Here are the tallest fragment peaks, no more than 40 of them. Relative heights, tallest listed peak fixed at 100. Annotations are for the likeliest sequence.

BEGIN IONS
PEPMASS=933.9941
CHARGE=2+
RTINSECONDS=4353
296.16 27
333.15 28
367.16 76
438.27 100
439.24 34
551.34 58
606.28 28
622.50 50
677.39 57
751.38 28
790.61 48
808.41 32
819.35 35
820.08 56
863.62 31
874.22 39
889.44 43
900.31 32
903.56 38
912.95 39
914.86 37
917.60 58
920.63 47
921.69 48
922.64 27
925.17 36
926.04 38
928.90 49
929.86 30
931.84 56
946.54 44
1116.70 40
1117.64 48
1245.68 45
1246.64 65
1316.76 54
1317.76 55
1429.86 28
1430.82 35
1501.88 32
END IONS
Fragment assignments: 333.15 = y3 +GEK, 606.28 = y5 +C(cam)I, 677.39 = y6 +A, 790.61 = y7 +I, 889.44 = y8 +V, 946.54 = y9 +G, 1116.70 = y11 +GL, 1245.68 = y12 +E, 1316.76 = y13 +A, 1429.86 = y14 +L, 367.16 = b3 +(carb)-VSH, 438.27 = b4 +A, 551.34 = b5 +L, 622.50 = b6 +A, 751.38 = b7 +E, 808.41 = b8 +G, 903.56 = b9-H2O, 925.17 = precursor-H2O 2+, 439.24 = b4 isotope, 1317.76 = y13 isotope
Candidate: (carb)-VSHALAEGLGVIAC(cam)IGEK
Probability correct: 0.90
Other candidates: none found
Monoisotopic mass: 1865.9669 Da; Measured neutral mass: 1865.974 Da

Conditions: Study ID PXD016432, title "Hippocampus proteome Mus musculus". The sample under study is from Mus musculus. The proteins underwent trypsin digestion. Instrument: Orbitrap Fusion ETD; fragmentation: HCD. Fragment masses are of low resolution, good to about 0.5 m/z.